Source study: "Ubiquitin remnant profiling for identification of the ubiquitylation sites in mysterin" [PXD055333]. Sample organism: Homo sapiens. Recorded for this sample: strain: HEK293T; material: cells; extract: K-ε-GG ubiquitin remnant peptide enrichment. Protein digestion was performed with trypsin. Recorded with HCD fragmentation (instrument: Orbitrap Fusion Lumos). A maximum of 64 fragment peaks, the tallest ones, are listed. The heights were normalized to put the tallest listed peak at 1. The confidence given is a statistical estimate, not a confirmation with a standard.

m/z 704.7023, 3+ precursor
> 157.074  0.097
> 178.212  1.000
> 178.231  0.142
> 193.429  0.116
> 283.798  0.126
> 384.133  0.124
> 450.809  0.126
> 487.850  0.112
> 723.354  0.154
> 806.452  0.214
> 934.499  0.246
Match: MAATFIGNSTAIQELFK[GG]R
Estimated probability: 60%
Neutral mass: 2111.085 Da
Peak annotations:
806.452: y5
934.499: y6